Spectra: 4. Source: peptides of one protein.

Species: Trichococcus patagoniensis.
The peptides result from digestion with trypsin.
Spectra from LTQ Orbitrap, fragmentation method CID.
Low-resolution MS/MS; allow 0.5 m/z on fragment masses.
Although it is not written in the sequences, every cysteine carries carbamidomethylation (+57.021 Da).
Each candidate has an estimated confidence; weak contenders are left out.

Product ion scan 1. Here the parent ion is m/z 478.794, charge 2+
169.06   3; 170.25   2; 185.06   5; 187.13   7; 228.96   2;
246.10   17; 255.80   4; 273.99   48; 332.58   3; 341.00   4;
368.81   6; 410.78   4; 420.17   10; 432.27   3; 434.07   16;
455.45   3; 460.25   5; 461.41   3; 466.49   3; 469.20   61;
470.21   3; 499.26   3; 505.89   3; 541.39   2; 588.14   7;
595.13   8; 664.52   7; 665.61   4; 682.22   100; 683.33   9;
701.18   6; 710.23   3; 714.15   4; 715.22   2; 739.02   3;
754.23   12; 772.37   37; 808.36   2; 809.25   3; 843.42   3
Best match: IAALKEQLA
Probability: 0.99
Annotation: y5 588.14 | y6 701.18 | y7 772.37 | y8 843.42 | b7 754.23 | b8^2 434.07

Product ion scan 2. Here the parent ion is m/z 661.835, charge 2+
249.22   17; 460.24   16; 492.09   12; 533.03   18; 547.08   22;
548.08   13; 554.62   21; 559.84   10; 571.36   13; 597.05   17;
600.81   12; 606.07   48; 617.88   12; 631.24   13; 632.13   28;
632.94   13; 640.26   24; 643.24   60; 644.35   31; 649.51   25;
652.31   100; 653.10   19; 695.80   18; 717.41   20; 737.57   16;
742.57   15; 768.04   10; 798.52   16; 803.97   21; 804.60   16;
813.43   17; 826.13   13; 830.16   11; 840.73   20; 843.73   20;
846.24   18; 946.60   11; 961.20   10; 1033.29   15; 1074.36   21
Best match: FTLDEGLSDAVR
Probability: 0.99
Annotation: y4 460.24 | y5 547.08 | y7 717.41 | y8 846.24 | y9 961.20 | y10 1074.36 | b5 606.07 | y6-NH3 643.24 | y6-NH3+i 644.35

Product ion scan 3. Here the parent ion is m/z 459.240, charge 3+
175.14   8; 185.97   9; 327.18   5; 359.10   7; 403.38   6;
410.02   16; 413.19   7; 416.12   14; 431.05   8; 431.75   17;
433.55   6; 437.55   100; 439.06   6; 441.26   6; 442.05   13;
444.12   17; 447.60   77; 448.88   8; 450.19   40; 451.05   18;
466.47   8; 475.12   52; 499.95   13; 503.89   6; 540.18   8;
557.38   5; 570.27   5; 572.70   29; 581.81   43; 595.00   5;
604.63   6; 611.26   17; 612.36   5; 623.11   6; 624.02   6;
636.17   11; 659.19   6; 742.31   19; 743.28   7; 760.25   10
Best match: NVRAEM(ox)NTPLSK
Probability: 0.99
Annotation: y4 444.12 | y6 659.19 | y9^2 503.89 | y10^2 581.81 | b4 441.26 | b5 570.27 | b6^2 359.10 | b7^2 416.12 | b3^2 or a2 185.97

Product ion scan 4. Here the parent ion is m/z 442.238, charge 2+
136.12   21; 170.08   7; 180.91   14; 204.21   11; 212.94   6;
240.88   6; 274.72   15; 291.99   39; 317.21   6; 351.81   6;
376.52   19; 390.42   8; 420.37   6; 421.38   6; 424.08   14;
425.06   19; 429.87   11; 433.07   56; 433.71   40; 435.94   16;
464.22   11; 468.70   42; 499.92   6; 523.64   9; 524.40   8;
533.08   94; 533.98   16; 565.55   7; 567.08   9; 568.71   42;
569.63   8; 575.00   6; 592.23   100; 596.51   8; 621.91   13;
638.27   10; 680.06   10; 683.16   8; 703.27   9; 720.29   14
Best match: YQQFIGK
Probability: 0.99
Annotation: y3 317.21 | y4 464.22 | y5 592.23 | y6 720.29 | b2 291.99 | b4 567.08 | y6-NH3 703.27 | parent-H2O^2 433.07

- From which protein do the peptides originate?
  Valine--tRNA ligase (valS, A0A2T5IR62).

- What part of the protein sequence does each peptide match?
  FTLDEGLSDAVR (148-159), YQQFIGK (241-247), NVRAEMNTPLSK (738-749), IAALKEQLA (874-882).

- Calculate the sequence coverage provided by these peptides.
  Out of 882 residues, 40; that is 5%.